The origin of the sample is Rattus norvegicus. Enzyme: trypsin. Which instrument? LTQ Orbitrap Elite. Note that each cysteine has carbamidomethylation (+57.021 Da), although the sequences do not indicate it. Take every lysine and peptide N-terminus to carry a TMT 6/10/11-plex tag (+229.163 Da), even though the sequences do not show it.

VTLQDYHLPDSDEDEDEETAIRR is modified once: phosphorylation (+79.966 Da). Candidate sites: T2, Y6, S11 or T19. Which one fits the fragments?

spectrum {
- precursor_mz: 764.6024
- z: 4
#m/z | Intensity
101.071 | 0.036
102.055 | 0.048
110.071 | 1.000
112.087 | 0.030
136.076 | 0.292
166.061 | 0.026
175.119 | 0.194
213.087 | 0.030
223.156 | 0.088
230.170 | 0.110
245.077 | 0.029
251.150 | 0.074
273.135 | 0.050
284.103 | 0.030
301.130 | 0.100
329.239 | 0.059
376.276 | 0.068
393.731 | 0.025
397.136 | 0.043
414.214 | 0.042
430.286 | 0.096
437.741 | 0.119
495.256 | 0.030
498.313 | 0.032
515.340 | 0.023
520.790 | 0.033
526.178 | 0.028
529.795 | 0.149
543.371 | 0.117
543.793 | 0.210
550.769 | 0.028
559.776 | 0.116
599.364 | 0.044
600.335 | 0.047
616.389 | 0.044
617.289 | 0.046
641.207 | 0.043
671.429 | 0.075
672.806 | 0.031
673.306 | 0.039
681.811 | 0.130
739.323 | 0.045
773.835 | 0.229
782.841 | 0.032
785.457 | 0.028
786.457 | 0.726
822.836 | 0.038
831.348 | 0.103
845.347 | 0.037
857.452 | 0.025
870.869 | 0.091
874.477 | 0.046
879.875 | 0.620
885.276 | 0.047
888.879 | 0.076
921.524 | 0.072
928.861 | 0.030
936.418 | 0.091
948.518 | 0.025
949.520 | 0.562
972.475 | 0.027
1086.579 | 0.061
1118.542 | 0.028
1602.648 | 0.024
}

It is S11, and not Y6, that fits b7²⁺ at 543.793, b6 at 949.520 and b7 at 1086.579. There is a fit between y7²⁺ at 437.741, y9²⁺ at 559.776 and y11²⁺ at 681.811 and S11, and none between y7²⁺ at 437.741, y9²⁺ at 559.776 and y11²⁺ at 681.811 and T19. The site that agrees with b7²⁺ at 543.793, b5 at 786.457 and b6 at 949.520 is S11 and not T2. Modification site S11, peptide VTLQDYHLPDS[Phospho]DEDEDEETAIRR.

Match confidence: confident
Assignments: 175.119 -> y1, 515.340 -> y4, 616.389 -> y5, 874.477 -> y7, 437.741 -> y7²⁺, 495.256 -> y8²⁺, 1118.542 -> y9, 559.776 -> y9²⁺, 617.289 -> y10²⁺, 681.811 -> y11²⁺, 739.323 -> y12²⁺, 928.861 -> y15²⁺, 329.239 -> b1, 430.286 -> b2, 543.371 -> b3, 671.429 -> b4, 786.457 -> b5, 949.520 -> b6, 1086.579 -> b7, 543.793 -> b7²⁺, 600.335 -> b8²⁺, 498.313 -> y4-NH3, 599.364 -> y5-NH3, 857.452 -> y7-NH3, 972.475 -> y8-NH3, 550.769 -> y9-H2O²⁺, 672.806 -> y11-H2O²⁺, 773.835 -> y13-H3PO4²⁺, 831.348 -> y14-H3PO4²⁺, 879.875 -> y15-H3PO4²⁺, 936.418 -> y16-H3PO4²⁺, 921.524 -> a6, 213.087 -> internal-PD, 223.156 -> internal-HL-CO, 245.077 -> internal-DE, 251.150 -> internal-HL, 273.135 -> internal-YH-CO, 301.130 -> internal-YH, 414.214 -> internal-YHL, 101.071 -> Q immonium, 102.055 -> E immonium, 110.071 -> H immonium, 112.087 -> R-NH3 immonium, 136.076 -> Y immonium, 230.170 -> cleaved tag, 673.306 -> y11-H2O²⁺ isotope